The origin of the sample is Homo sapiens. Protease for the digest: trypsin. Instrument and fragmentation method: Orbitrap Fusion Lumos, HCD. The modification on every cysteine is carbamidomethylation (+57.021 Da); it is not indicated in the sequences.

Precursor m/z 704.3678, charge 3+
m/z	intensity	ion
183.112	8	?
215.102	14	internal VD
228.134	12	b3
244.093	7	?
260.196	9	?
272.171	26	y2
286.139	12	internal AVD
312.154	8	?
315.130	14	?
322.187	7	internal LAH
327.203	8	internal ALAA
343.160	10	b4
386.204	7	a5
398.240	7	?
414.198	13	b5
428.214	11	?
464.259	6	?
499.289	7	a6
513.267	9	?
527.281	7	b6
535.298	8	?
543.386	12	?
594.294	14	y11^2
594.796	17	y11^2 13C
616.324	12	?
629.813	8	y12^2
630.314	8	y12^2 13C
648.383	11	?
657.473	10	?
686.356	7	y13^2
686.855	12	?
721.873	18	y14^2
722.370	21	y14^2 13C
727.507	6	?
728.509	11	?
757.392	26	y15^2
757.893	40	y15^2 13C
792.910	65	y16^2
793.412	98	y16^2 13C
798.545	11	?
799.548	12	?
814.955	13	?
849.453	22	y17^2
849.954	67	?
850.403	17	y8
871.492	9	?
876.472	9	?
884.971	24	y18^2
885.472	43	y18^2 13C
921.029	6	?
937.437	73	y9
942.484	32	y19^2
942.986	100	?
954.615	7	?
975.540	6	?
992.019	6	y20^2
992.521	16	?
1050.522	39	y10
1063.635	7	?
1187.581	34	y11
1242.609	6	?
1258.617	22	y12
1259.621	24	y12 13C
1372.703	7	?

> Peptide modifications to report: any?
No reportable modification.

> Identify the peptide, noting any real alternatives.
GAVDALAAALAHISGASSFEPR (prob. 0.99)

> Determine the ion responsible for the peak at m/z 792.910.
The identity of the m/z 792.910 peak is y16^2: the last 16 residues (AAALAHISGASSFEPR), charge 2+.

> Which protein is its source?
ATP-dependent RNA helicase DDX50 (DDX50, Q9BQ39), residues 557 to 578.

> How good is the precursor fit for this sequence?
The deviation from the calculated m/z of 704.3675 is +0.4 ppm.